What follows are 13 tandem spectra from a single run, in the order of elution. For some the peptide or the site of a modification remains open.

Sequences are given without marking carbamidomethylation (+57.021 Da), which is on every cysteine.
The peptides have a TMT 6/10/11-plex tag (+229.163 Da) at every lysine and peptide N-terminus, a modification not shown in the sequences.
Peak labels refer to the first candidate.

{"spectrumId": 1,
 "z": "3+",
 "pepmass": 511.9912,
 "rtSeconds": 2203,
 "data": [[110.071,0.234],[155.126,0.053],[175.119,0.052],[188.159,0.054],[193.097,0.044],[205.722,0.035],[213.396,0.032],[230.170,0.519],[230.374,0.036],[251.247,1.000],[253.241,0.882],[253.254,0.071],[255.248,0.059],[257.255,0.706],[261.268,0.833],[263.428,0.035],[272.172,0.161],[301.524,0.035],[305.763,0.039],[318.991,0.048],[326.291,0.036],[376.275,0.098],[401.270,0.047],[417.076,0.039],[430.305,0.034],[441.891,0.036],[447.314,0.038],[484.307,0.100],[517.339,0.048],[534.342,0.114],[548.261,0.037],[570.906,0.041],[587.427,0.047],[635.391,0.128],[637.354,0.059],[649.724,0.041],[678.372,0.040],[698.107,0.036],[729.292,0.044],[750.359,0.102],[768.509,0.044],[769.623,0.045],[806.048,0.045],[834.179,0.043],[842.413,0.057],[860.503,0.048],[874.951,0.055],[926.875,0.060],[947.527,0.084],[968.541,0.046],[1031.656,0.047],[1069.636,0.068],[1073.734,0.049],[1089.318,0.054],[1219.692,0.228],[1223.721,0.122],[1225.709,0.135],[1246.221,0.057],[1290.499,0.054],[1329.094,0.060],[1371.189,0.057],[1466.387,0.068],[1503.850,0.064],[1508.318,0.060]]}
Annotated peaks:
* 376.28 = y_1 +K
* 447.31 = y_2 +A
* 534.34 = y_3 +S
* 635.39 = y_4 +T
* 860.50 = y_6 +PQ
* 947.53 = y_7 +S
* 587.43 = b_1 +K
* 1069.64 = b_6-H2O
* 230.17 = intact tag
Peptide call: KSPQTSAK
Estimated probability: 90%
Runners-up: n/a
Theoretical neutral mass: 1532.9495 Da | Measured neutral mass: 1532.952 Da | Order not shown by the fragments: P3-Q4

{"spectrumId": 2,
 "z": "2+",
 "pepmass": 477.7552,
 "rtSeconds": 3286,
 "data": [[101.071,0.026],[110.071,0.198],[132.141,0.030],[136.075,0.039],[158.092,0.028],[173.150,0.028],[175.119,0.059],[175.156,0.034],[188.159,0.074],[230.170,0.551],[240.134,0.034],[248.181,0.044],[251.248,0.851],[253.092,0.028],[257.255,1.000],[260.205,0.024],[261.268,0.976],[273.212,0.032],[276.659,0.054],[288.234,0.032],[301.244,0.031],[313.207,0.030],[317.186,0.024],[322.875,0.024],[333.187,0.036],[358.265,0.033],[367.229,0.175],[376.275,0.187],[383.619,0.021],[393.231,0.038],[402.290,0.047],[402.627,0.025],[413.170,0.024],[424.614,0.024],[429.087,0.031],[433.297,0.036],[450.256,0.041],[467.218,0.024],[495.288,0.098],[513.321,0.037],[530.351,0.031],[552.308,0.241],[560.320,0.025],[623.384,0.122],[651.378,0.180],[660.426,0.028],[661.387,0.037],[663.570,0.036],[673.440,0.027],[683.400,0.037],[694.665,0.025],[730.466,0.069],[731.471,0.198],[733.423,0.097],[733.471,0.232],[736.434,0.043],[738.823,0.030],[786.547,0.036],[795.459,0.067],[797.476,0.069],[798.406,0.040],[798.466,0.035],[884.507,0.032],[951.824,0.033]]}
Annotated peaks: -
Peptide call: none found
Measured neutral mass: 953.496 Da

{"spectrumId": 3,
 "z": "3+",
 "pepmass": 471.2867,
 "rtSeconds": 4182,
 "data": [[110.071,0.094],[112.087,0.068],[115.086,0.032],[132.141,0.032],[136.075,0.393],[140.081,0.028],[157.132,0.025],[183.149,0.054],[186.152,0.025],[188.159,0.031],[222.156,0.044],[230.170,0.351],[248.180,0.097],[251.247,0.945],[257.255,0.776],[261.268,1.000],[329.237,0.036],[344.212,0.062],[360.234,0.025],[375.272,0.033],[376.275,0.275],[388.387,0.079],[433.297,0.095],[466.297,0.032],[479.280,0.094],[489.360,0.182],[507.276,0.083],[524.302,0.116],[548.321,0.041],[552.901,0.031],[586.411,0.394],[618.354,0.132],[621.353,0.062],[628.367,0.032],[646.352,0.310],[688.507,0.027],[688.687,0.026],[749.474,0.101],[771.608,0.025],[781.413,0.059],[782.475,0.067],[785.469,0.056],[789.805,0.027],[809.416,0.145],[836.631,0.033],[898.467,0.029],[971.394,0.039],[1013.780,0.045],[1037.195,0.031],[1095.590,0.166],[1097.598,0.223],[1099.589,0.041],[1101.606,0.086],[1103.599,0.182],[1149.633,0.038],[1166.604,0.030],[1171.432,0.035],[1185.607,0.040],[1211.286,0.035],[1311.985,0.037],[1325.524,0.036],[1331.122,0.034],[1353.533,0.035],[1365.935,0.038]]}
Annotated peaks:
* 376.28 = y_1 +K
* 489.36 = y_2 +I
* 586.41 = y_3 +P
* 749.47 = y_4 +Y
* 344.21 = b_2 +GG
* 507.28 = b_3 +Y
* 646.35 = b_4-NH3
* 809.42 = b_5-NH3
* 479.28 = a_3
* 112.09 = immonium R-NH3
* 136.08 = immonium Y
* 230.17 = intact tag
Peptide call: GGYRYPIK
Estimated probability: 95%
Runners-up: n/a
Theoretical neutral mass: 1410.8389 Da | Measured neutral mass: 1410.838 Da | Order not shown by the fragments: G1-G2

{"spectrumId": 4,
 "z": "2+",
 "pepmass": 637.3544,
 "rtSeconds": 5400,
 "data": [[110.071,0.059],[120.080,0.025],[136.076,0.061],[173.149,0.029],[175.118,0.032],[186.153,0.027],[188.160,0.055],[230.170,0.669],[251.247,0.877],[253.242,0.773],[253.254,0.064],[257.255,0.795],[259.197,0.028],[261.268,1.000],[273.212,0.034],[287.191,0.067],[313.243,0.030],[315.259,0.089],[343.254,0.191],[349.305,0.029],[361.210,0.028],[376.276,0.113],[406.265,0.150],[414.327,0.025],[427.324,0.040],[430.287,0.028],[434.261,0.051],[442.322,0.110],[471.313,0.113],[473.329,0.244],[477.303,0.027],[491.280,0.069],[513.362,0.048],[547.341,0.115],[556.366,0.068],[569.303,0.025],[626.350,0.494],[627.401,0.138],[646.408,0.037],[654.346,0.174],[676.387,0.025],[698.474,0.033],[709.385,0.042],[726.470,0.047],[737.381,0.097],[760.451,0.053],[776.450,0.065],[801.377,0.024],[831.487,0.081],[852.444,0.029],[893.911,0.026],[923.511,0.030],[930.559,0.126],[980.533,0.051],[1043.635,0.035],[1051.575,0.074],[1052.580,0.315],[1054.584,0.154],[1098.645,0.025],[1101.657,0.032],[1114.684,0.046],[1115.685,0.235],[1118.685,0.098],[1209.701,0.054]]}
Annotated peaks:
* 376.28 = y_1 +K
* 473.33 = y_2 +P
* 287.19 = b_1 +G
* 434.26 = b_2 +F
* 491.28 = b_3 +G
* 654.35 = b_4 +Y
* 801.38 = b_5 +M(ox)
* 556.37 = y_3-CH4SO
* 776.45 = y_5-CH4SO
* 737.38 = b_5-CH4SO
* 259.20 = a_1
* 406.27 = a_2
* 626.35 = a_4
* 120.08 = immonium F
* 136.08 = immonium Y
* 230.17 = intact tag
Peptide call: GFGYM(ox)PK
Estimated probability: 90%
Runners-up: n/a
Theoretical neutral mass: 1272.6942 Da | Measured neutral mass: 1272.694 Da | Order not shown by the fragments: none

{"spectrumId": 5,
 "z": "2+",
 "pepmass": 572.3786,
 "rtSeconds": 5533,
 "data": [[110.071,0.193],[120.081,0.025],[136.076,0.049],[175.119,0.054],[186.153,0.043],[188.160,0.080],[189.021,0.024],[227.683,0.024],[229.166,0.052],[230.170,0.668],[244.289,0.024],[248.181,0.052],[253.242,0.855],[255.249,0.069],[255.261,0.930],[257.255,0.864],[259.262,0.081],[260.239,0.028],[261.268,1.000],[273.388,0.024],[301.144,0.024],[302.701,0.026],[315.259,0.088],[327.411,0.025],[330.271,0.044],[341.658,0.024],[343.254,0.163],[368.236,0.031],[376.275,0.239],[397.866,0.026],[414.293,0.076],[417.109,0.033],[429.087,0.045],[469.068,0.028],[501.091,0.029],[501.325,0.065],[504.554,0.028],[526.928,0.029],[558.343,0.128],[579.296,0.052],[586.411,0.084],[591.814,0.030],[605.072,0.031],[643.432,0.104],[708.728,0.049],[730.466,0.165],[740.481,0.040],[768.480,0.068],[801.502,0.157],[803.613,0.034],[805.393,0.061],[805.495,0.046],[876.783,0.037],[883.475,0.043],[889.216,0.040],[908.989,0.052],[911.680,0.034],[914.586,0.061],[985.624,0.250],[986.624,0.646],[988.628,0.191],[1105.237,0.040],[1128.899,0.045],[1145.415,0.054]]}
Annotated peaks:
* 376.28 = y_1 +K
* 586.41 = y_3 +PL
* 643.43 = y_4 +G
* 730.47 = y_5 +S
* 801.50 = y_6 +A
* 343.25 = b_1 +L
* 414.29 = b_2 +A
* 501.33 = b_3 +S
* 558.34 = b_4 +G
* 768.48 = b_6 +PL
* 315.26 = a_1
* 740.48 = a_6
* 230.17 = intact tag
Peptide call: LASGPLK
Estimated probability: 60%
Runners-up: another sequence or form (40%)
Measured neutral mass: 1142.743 Da

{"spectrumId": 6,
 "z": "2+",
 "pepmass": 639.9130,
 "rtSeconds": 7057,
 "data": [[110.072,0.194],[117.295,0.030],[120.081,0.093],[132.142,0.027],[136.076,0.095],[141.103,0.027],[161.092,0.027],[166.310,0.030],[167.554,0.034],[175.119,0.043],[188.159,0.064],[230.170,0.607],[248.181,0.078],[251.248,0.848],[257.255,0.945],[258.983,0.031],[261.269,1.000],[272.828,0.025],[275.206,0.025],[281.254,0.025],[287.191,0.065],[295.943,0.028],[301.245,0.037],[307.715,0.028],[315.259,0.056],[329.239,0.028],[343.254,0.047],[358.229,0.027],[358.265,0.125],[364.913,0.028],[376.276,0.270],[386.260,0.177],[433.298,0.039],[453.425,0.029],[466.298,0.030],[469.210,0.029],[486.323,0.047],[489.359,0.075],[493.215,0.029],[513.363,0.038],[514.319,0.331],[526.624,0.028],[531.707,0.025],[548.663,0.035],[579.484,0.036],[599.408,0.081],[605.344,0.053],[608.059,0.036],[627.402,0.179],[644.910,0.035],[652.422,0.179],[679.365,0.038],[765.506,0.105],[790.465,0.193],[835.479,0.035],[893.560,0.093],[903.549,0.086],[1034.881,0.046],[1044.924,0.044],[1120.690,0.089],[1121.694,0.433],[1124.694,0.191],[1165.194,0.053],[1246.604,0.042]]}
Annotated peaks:
* 376.28 = y_1 +K
* 489.36 = y_2 +I
* 652.42 = y_3 +Y
* 765.51 = y_4 +I
* 893.56 = y_5 +Q
* 287.19 = b_1 +G
* 386.26 = b_2 +V
* 514.32 = b_3 +Q
* 627.40 = b_4 +I
* 790.47 = b_5 +Y
* 903.55 = b_6 +I
* 358.27 = a_2
* 486.32 = a_3
* 599.41 = a_4
* 136.08 = immonium Y
* 230.17 = intact tag
Peptide call: GVQIYIK
Estimated probability: 90%
Runners-up: n/a
Theoretical neutral mass: 1277.8113 Da | Measured neutral mass: 1277.811 Da | Order not shown by the fragments: none

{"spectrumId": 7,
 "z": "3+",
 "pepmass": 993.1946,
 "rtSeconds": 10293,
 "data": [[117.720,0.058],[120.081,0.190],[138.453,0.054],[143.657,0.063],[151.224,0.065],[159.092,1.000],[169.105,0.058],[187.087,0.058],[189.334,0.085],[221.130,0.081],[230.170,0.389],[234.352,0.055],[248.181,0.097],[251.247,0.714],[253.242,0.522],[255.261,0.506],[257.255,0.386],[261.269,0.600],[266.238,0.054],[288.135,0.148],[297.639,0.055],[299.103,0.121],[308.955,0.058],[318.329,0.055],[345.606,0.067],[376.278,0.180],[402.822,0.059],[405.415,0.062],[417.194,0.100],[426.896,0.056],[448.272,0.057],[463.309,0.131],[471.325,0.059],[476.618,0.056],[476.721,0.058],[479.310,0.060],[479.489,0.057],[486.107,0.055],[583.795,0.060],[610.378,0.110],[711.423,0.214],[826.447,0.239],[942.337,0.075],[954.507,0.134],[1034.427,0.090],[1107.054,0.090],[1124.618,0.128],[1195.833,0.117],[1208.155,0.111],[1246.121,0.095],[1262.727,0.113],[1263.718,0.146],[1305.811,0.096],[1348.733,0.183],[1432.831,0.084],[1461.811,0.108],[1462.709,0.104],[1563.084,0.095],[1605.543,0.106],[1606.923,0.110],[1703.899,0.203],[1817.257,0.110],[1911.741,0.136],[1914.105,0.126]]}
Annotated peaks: -
Peptide call: no reliable match
Measured neutral mass: 2976.562 Da

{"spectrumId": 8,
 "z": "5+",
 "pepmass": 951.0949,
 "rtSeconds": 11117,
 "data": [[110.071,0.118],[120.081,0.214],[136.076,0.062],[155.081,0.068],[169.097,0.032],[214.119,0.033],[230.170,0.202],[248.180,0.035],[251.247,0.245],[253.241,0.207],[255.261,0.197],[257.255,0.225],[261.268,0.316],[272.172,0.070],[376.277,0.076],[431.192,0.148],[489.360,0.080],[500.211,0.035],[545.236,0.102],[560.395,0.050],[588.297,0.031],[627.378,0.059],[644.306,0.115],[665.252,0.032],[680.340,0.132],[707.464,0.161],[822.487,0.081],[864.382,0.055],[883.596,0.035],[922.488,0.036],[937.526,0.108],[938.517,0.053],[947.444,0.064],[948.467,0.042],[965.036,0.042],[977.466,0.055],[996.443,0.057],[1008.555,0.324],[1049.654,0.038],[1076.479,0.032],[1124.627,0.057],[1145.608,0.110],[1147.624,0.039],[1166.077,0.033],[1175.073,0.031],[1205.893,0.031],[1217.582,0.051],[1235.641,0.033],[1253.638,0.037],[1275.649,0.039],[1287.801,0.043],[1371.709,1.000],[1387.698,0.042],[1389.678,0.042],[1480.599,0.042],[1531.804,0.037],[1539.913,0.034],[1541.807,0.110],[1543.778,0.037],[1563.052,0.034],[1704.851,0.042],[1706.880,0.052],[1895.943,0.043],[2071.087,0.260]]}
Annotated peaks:
* 376.28 = y_1 +K
* 489.36 = y_2 +L
* 560.40 = y_3 +A
* 707.46 = y_4 +F
* 822.49 = y_5 +D
* 937.53 = y_6 +D
* 1008.56 = y_7 +A
* 1145.61 = y_8 +H
* 1371.71 = y_10 +PE
* 1541.81 = y_12 +GI
* 1704.85 = y_13 +Y
* 680.34 = b_4
* 1124.63 = b_6 +SK
* 2071.09 = b_16
* 1166.08 = y_19-NH3++
* 1389.68 = y_23-H2O++
* 155.08 = int GP
* 214.12 = int NV
* 431.19 = int PGFE
* 545.24 = int PGFEN
* 644.31 = int PGFENV
* 665.25 = int PEHADD
* 110.07 = immonium H
* 120.08 = immonium F
* 136.08 = immonium Y
* 230.17 = intact tag
Peptide call: SFTDSKPHGPSSVGLDVSFPGFENVYGIPEHADDFALK
Estimated probability: 90%
Runners-up: n/a
Theoretical neutral mass: 4750.4164 Da | Measured neutral mass: 4750.438 Da | Order not shown by the fragments: S1-D4, S5-K6, P7-D16, V17-V25, G27-I28, P29-E30

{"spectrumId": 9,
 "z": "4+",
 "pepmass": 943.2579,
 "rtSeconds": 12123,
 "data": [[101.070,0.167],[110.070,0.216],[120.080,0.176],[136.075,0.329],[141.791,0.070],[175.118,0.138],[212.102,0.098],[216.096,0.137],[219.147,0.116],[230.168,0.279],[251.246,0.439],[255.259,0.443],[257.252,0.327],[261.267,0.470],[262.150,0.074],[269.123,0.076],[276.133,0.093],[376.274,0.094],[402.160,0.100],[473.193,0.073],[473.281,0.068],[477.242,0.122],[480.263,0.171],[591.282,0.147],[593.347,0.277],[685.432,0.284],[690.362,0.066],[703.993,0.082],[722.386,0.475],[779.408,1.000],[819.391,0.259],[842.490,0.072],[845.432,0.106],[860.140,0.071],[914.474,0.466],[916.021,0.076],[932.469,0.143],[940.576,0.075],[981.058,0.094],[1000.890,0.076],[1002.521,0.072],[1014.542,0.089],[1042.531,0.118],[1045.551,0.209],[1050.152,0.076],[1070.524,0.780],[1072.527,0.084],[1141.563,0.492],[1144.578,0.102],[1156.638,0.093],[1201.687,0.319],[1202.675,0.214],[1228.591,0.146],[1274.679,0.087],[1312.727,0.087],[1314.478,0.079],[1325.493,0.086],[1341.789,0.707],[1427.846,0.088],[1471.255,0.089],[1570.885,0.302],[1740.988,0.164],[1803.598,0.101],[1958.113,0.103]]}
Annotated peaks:
* 175.12 = y_1 +R
* 473.28 = y_4 +NAL
* 685.43 = y_6 +LV
* 1341.79 = y_10
* 1570.89 = y_13 +TGA
* 842.49 = y_14++ +L
* 1740.99 = y_15 +G
* 480.26 = b_2 +SY
* 593.35 = b_3 +I
* 722.39 = b_4 +E
* 779.41 = b_5 +G
* 1070.52 = b_7 +YQ
* 1141.56 = b_8 +A
* 1228.59 = b_9 +S
* 1042.53 = a_7
* 216.10 = int SQ
* 276.13 = int FAG
* 402.16 = int SQAD
* 101.07 = immonium Q
* 120.08 = immonium F
* 136.08 = immonium Y
* 230.17 = intact tag
Peptide call: SYIEGYQASQADAVVFAGLTGAPSKDLVNALR
Estimated probability: 90%
Runners-up: n/a
Theoretical neutral mass: 3769.0092 Da | Measured neutral mass: 3769.002 Da | Order not shown by the fragments: S1-Y2, Y6-Q7, Q10-A17, T20-A22, P23-D26, L27-V28, N29-L31

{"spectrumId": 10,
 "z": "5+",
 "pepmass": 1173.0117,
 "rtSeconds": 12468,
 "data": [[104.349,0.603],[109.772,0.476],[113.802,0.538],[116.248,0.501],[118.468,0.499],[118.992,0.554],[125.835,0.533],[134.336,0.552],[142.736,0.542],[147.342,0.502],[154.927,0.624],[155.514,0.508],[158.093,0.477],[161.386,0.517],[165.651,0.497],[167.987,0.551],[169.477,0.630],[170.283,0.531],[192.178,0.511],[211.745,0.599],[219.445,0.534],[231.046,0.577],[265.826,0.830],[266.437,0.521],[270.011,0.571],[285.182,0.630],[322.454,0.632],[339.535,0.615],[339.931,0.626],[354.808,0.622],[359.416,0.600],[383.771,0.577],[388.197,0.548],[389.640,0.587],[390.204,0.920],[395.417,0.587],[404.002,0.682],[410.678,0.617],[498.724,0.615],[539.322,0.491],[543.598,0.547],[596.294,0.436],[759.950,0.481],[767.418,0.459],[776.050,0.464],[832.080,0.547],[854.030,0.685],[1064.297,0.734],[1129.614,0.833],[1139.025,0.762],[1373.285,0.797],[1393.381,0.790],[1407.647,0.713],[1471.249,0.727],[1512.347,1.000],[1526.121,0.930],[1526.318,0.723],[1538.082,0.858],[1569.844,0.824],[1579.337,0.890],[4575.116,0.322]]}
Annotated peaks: -
Peptide call: unidentified
Measured neutral mass: 5860.022 Da

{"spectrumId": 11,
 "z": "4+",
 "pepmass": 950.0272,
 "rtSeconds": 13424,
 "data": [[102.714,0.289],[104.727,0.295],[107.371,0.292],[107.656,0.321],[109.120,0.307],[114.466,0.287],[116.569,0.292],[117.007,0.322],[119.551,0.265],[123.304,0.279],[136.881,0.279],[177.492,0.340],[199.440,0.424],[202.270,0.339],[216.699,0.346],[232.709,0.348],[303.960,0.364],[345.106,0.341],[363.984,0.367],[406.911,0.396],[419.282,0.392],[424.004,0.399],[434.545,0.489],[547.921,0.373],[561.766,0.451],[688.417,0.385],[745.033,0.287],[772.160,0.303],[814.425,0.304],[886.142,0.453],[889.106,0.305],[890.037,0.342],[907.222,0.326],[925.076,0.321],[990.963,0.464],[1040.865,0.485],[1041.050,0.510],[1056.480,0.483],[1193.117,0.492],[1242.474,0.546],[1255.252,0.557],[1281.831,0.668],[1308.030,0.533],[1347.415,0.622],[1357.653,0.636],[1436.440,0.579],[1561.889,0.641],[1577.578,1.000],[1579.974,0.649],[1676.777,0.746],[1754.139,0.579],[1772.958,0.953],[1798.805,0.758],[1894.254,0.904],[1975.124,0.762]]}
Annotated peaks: -
Peptide call: none found
Measured neutral mass: 3796.080 Da

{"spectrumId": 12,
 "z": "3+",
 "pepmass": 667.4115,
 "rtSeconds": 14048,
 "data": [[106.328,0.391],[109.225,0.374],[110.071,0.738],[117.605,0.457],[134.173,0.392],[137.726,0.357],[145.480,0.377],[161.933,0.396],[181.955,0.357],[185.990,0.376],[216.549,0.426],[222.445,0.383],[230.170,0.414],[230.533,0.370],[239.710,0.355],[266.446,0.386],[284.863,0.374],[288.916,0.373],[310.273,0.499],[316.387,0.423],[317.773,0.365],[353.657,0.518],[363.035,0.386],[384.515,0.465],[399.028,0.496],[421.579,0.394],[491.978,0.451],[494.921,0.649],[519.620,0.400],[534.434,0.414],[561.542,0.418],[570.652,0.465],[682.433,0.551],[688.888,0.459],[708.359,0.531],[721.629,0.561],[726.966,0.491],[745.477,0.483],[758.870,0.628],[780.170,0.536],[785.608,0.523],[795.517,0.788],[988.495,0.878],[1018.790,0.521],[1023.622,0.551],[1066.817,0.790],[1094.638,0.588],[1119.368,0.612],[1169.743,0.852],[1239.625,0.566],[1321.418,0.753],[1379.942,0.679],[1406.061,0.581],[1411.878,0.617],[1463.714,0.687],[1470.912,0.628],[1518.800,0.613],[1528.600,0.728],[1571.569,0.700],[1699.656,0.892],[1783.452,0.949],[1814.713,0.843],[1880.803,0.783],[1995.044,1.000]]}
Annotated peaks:
* 682.43 = b_4
* 795.52 = b_5 +L
* 1023.62 = b_7 +VE
* 230.17 = intact tag
Peptide call: LEPLLVEVFNLQK
Estimated probability: 20%
Runners-up: NNENVKPKRGR isolated at M+1 (10%); another sequence or form (70%)
Measured neutral mass: 1999.213 Da

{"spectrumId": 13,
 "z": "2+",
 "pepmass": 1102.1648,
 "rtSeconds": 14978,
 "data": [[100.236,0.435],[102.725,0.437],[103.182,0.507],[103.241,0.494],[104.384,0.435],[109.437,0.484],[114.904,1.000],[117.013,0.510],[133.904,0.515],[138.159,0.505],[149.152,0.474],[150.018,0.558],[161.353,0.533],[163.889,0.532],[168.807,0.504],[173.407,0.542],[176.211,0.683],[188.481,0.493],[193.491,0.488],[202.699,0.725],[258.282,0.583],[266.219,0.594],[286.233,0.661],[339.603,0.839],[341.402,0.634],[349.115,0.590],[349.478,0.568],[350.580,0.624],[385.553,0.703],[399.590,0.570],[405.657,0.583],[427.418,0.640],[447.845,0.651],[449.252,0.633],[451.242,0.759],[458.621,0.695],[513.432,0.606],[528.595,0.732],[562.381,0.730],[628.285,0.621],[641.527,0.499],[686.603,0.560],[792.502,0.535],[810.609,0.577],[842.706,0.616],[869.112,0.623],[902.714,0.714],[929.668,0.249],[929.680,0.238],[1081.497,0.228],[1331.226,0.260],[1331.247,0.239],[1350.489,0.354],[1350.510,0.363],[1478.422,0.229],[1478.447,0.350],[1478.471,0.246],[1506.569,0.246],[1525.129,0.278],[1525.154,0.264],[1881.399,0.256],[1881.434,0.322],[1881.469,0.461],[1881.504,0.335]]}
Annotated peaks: -
Peptide call: no peptide assigned
Measured neutral mass: 2202.315 Da

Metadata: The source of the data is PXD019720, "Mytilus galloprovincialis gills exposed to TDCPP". The specimen is from Mytilus galloprovincialis. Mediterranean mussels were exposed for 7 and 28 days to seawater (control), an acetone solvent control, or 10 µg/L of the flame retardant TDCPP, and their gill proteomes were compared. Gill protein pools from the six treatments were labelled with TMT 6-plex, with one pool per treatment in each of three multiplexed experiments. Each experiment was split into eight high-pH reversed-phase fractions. Recorded for this sample: run type: fraction series; material: gills; mixed conditions: control, solvent control (acetone) and TDCPP 10 µg/L at 7 and 28 days; extract: high pH reversed-phase peptide fraction; fraction: fraction 7. Digestion of the proteins employed trypsin. What were the spectra measured on? LTQ Orbitrap Elite.